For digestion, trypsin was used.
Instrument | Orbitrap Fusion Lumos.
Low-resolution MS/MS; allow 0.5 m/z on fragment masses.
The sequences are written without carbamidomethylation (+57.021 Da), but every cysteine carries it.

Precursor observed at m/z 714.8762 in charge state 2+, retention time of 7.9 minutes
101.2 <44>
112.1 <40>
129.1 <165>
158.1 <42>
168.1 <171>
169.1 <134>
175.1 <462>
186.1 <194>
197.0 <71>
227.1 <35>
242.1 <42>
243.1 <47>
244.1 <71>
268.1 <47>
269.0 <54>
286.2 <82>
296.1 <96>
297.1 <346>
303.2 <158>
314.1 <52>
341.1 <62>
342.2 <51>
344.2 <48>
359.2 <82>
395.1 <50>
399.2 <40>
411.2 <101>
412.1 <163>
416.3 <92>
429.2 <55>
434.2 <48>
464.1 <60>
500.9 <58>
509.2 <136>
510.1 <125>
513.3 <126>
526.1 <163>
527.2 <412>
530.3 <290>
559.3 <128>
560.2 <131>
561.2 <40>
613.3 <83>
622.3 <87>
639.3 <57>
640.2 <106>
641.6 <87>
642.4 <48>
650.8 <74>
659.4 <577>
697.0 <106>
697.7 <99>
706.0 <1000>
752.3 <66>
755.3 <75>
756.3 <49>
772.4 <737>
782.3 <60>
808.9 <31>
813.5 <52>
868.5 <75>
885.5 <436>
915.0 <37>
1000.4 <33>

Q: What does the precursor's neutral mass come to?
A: Applying (m/z − 1.00728) × 2 yields 1427.738 Da.

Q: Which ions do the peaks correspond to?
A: a1 at 101.2, b2-H2O at 168.1, y1 at 175.1, b2 at 186.1, a3 or y2-NH3 at 286.2, b3-H2O at 296.1, b3-NH3 at 297.1, y2 at 303.2, b3 at 314.1, y3-NH3 at 399.2, b4-H2O at 411.2, b4-NH3 at 412.1, y3 at 416.3, b4 at 429.2, y8++ at 500.9, y4-NH3 at 513.3, b5-H2O at 526.1, b5-NH3 at 527.2, y4 at 530.3, y10-H2O++ at 613.3, y10++ at 622.3, b6-H2O at 639.3, b6-NH3 at 640.2, y11++ at 650.8, y5 at 659.4, p-H2O++ at 706.0, b7-H2O at 752.3, y6 at 772.4, y7-NH3 at 868.5, y7 at 885.5

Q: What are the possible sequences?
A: QGQDDLLENIKR (99%)

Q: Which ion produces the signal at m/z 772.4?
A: That's y6 at m/z 772.4, in other words the last 6 residues (LENIKR), charge 1+.

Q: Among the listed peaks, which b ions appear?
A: b2, b3 and b4.